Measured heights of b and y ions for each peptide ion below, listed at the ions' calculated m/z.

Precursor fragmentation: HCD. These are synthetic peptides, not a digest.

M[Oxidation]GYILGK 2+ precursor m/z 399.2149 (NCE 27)
ion at 147.113, 25 <y1>
ion at 204.134, 100 <y2>
ion at 205.064, 19 <b2>
ion at 215.655, 1 <y4++>
ion at 297.186, 5 <y5++>
ion at 317.218, 95 <y3>
ion at 368.127, 42 <b3>
ion at 430.302, 60 <y4>
ion at 481.212, 11 <b4>
ion at 593.366, 27 <y5>
ion at 594.296, 3 <b5>
ion at 650.387, 56 <y6>
ion at 651.317, 1 <b6>

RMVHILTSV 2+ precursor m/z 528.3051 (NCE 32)
ion at 118.086, 5 <y1>
ion at 205.118, 21 <y2>
ion at 262.642, 37 <b4++>
ion at 288.149, 3 <b2>
ion at 306.166, 8 <y3>
ion at 319.184, 56 <b5++>
ion at 375.726, 25 <b6++>
ion at 387.217, 7 <b3>
ion at 419.250, 1 <y4>
ion at 426.250, 11 <b7++>
ion at 469.766, 7 <b8++>
ion at 524.276, 100 <b4>
ion at 637.360, 42 <b5>
ion at 669.393, 1 <y6>
ion at 750.444, 25 <b6>
ion at 851.492, 4 <b7>
ion at 938.524, 1 <b8>

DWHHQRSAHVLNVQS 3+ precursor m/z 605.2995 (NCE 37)
ion at 106.050, 9 <y1>
ion at 234.108, 4 <y2>
ion at 302.114, 1 <b2>
ion at 439.172, 16 <b3>
ion at 474.215, 2 <b7++>
ion at 509.734, 8 <b8++>
ion at 576.231, 4 <b4>
ion at 578.263, 100 <b9++>
ion at 627.797, 35 <b10++>
ion at 684.339, 17 <b11++>
ion at 704.290, 2 <b5>
ion at 741.361, 38 <b12++>
ion at 790.895, 3 <b13++>
ion at 860.391, 2 <b6>
ion at 947.423, 1 <b7>
ion at 1018.460, 13 <b8>
ion at 1155.519, 5 <b9>

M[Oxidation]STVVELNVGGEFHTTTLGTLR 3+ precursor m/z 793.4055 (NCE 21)
ion at 175.119, 3 <y1>
ion at 235.075, 24 <b2>
ion at 336.122, 9 <b3>
ion at 435.191, 18 <b4>
ion at 446.272, 3 <y4>
ion at 500.283, 5 <y9++>
ion at 534.259, 12 <b5>
ion at 573.817, 7 <y10++>
ion at 663.302, 4 <b6>
ion at 666.849, 5 <y12++>
ion at 695.360, 25 <y13++>
ion at 744.894, 7 <y14++>
ion at 776.386, 11 <b7>
ion at 801.915, 36 <y15++>
ion at 858.457, 34 <y16++>
ion at 922.979, 65 <y17++>
ion at 972.513, 100 <y18++>
ion at 989.497, 5 <b9>
ion at 1022.047, 35 <y19++>
ion at 1046.519, 5 <b10>
ion at 1072.571, 30 <y20++>
ion at 1116.087, 3 <y21++>

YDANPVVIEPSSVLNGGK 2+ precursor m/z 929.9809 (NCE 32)
ion at 147.113, 2 <y1>
ion at 261.156, 9 <y3>
ion at 279.098, 43 <b2>
ion at 350.135, 22 <b3>
ion at 375.199, 19 <y4>
ion at 464.178, 23 <b4>
ion at 488.283, 20 <y5>
ion at 561.230, 10 <b5>
ion at 587.351, 3 <y6>
ion at 660.299, 9 <b6>
ion at 674.383, 3 <y7>
ion at 698.396, 7 <y14++>
ion at 759.367, 9 <b7>
ion at 761.415, 2 <y8>
ion at 858.468, 100 <y9>
ion at 872.451, 2 <b8>
ion at 987.511, 42 <y10>
ion at 1100.595, 59 <y11>
ion at 1199.663, 34 <y12>
ion at 1298.731, 6 <y13>
ion at 1395.784, 25 <y14>

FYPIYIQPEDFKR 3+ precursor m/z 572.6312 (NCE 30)
ion at 175.119, 6 <y1>
ion at 225.645, 3 <y3++>
ion at 303.214, 2 <y2>
ion at 311.139, 13 <b2>
ion at 396.206, 18 <y6++>
ion at 408.192, 1 <b3>
ion at 450.282, 10 <y3>
ion at 460.235, 3 <y7++>
ion at 516.777, 4 <y8++>
ion at 565.309, 11 <y4>
ion at 598.309, 36 <y9++>
ion at 654.851, 10 <y10++>
ion at 684.339, 3 <b5>
ion at 694.352, 6 <y5>
ion at 703.377, 45 <y11++>
ion at 784.909, 2 <y12++>
ion at 791.405, 100 <y6>
ion at 919.463, 28 <y7>
ion at 1032.547, 19 <y8>
ion at 1195.611, 25 <y9>
ion at 1308.695, 1 <y10>

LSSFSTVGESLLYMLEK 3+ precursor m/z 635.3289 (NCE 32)
ion at 147.113, 27 <y1>
ion at 201.123, 13 <b2>
ion at 276.155, 19 <y2>
ion at 342.175, 4 <y5++>
ion at 389.239, 29 <y3>
ion at 398.717, 4 <y6++>
ion at 435.224, 5 <b4>
ion at 520.280, 34 <y4>
ion at 522.256, 5 <b5>
ion at 623.304, 6 <b6>
ion at 683.343, 100 <y5>
ion at 722.372, 6 <b7>
ion at 796.427, 88 <y6>
ion at 908.436, 5 <b9>
ion at 909.511, 19 <y7>
ion at 995.468, 5 <b10>
ion at 996.543, 17 <y8>
ion at 1182.608, 15 <y10>

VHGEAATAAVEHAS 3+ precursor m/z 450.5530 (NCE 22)
ion at 106.050, 5 <y1>
ion at 177.087, 4 <y2>
ion at 212.103, 4 <b4++>
ion at 237.135, 9 <b2>
ion at 271.632, 16 <y5++>
ion at 283.140, 6 <b6++>
ion at 307.151, 25 <y6++>
ion at 314.146, 17 <y3>
ion at 333.664, 20 <b7++>
ion at 342.669, 17 <y7++>
ion at 369.182, 21 <b8++>
ion at 393.193, 14 <y8++>
ion at 404.701, 11 <b9++>
ion at 423.199, 4 <b4>
ion at 443.188, 50 <y4>
ion at 454.235, 2 <b10++>
ion at 494.236, 15 <b5>
ion at 542.257, 78 <y5>
ion at 565.273, 54 <b6>
ion at 587.286, 4 <b12++>
ion at 613.294, 100 <y6>
ion at 622.805, 3 <b13++>
ion at 666.321, 37 <b7>
ion at 684.331, 38 <y7>
ion at 737.358, 31 <b8>
ion at 785.379, 8 <y8>
ion at 808.395, 16 <b9>

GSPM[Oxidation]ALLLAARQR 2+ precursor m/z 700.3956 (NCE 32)
ion at 175.119, 100 <y1>
ion at 303.178, 9 <y2>
ion at 414.264, 10 <y7++>
ion at 460.186, 11 <b5>
ion at 506.325, 10 <y9++>
ion at 530.316, 9 <y4>
ion at 573.270, 9 <b6>
ion at 601.353, 31 <y5>
ion at 628.369, 50 <y11++>
ion at 714.437, 36 <y6>
ion at 827.521, 52 <y7>
ion at 1225.672, 16 <b12>

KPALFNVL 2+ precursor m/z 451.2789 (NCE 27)
ion at 132.102, 51 <y1>
ion at 226.155, 3 <b2>
ion at 231.170, 11 <y2>
ion at 297.192, 5 <b3>
ion at 336.197, 6 <b6++>
ion at 410.276, 19 <b4>
ion at 557.345, 21 <b5>
ion at 671.388, 100 <b6>
ion at 770.456, 59 <b7>

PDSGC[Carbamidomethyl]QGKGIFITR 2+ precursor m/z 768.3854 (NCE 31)
ion at 175.119, 15 <y1>
ion at 213.087, 11 <b2>
ion at 276.167, 14 <y2>
ion at 300.119, 9 <b3>
ion at 357.140, 5 <b4>
ion at 389.251, 10 <y3>
ion at 517.171, 8 <b5>
ion at 536.319, 25 <y4>
ion at 574.264, 1 <b11++>
ion at 590.319, 8 <y10++>
ion at 618.830, 13 <y11++>
ion at 645.230, 7 <b6>
ion at 649.403, 6 <y5>
ion at 662.346, 100 <y12++>
ion at 702.251, 1 <b7>
ion at 706.425, 47 <y6>
ion at 719.859, 26 <y13++>
ion at 830.346, 12 <b8>
ion at 834.520, 12 <y7>
ion at 887.368, 3 <b9>
ion at 891.541, 41 <y8>
ion at 1000.452, 7 <b10>
ion at 1019.600, 19 <y9>
ion at 1147.520, 4 <b11>
ion at 1179.630, 7 <y10>
ion at 1236.652, 6 <y11>
ion at 1260.604, 5 <b12>
ion at 1323.684, 6 <y12>
ion at 1361.652, 1 <b13>
ion at 1438.711, 4 <y13>

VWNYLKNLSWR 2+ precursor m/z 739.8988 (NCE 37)
ion at 175.119, 32 <y1>
ion at 286.155, 67 <b2>
ion at 361.198, 12 <y2>
ion at 400.198, 44 <b3>
ion at 402.230, 6 <y6++>
ion at 448.230, 25 <y3>
ion at 458.772, 5 <y7++>
ion at 540.303, 7 <y8++>
ion at 561.314, 21 <y4>
ion at 563.261, 7 <b4>
ion at 597.325, 14 <y9++>
ion at 675.357, 80 <y5>
ion at 676.345, 21 <b5>
ion at 690.365, 9 <y10++>
ion at 803.452, 100 <y6>
ion at 804.440, 30 <b6>
ion at 916.536, 83 <y7>
ion at 918.483, 2 <b7>
ion at 1079.600, 57 <y8>
ion at 1193.643, 94 <y9>
ion at 1379.722, 5 <y10>

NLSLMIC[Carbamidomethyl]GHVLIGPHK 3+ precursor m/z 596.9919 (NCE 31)
ion at 147.113, 38 <y1>
ion at 228.134, 42 <b2>
ion at 284.172, 4 <y2>
ion at 315.166, 8 <b3>
ion at 381.224, 4 <y3>
ion at 438.246, 30 <y4>
ion at 551.330, 10 <y5>
ion at 559.300, 28 <y10++>
ion at 615.842, 40 <y11++>
ion at 664.414, 17 <y6>
ion at 676.365, 8 <b12++>
ion at 681.363, 48 <y12++>
ion at 737.905, 28 <y13++>
ion at 763.482, 9 <y7>
ion at 781.421, 100 <y14++>
ion at 832.406, 7 <b7>
ion at 900.541, 8 <y8>
ion at 957.563, 24 <y9>
ion at 1117.594, 27 <y10>
ion at 1230.678, 9 <y11>

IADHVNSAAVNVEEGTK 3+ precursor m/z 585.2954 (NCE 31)
ion at 147.113, 13 <y1>
ion at 185.128, 4 <b2>
ion at 219.111, 2 <b4++>
ion at 248.160, 2 <y2>
ion at 300.155, 4 <b3>
ion at 305.182, 14 <y3>
ion at 331.671, 4 <y6++>
ion at 369.182, 10 <b7++>
ion at 404.701, 10 <b8++>
ion at 434.225, 19 <y4>
ion at 437.214, 3 <b4>
ion at 438.227, 5 <y8++>
ion at 440.220, 9 <b9++>
ion at 489.754, 3 <b10++>
ion at 536.283, 10 <b5>
ion at 563.267, 48 <y5>
ion at 650.326, 9 <b6>
ion at 662.336, 41 <y6>
ion at 725.352, 3 <b14++>
ion at 737.358, 20 <b7>
ion at 776.378, 100 <y7>
ion at 808.395, 29 <b8>
ion at 820.897, 5 <y16++>
ion at 875.447, 31 <y8>
ion at 879.432, 90 <b9>
ion at 946.484, 20 <y9>
ion at 978.500, 12 <b10>
ion at 1092.543, 4 <b11>